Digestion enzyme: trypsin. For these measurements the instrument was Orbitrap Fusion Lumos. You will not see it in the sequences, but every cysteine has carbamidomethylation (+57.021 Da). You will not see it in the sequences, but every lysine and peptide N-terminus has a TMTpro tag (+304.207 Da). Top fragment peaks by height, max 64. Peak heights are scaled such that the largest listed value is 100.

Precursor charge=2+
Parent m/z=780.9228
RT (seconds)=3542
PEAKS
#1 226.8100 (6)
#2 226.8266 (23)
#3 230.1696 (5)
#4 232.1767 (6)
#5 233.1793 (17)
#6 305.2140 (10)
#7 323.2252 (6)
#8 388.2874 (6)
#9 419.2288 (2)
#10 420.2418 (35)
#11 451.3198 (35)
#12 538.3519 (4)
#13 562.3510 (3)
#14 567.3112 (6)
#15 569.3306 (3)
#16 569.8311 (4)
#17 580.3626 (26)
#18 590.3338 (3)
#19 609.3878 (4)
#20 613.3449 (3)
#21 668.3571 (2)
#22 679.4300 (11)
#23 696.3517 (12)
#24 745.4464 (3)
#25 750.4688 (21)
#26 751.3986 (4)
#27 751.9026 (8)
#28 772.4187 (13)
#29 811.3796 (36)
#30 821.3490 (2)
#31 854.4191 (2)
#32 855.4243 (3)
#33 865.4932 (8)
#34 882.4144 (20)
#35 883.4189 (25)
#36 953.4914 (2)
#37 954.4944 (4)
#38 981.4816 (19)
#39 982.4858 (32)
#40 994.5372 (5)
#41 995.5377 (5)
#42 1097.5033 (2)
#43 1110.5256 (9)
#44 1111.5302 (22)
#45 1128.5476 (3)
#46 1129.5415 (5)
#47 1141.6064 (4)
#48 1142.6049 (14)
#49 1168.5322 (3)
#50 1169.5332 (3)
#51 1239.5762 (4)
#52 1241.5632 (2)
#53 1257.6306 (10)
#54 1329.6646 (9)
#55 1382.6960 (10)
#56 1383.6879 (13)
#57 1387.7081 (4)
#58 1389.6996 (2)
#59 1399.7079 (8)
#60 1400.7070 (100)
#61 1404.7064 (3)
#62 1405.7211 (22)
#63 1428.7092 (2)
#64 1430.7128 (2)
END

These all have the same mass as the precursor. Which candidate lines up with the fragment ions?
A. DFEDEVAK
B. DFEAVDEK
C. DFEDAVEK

DFEDAVEK, option C. The number of matched b and y ions is 10 for A, 10 for B and 14 for C.

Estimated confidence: very high, 99%
Peak labels: 451.32 (y1) | 580.36 (y2) | 679.43 (y3) | 750.47 (y4) | 865.49 (y5) | 994.54 (y6) | 1141.61 (y7) | 420.24 (b1) | 567.31 (b2) | 696.35 (b3) | 811.38 (b4) | 882.41 (b5) | 981.48 (b6) | 1110.53 (b7) | 562.35 (y2-18) | 668.36 (a3) | 854.42 (a5) | 953.49 (a6) | 305.21 (tag ion) | 995.54 (y6 M+1)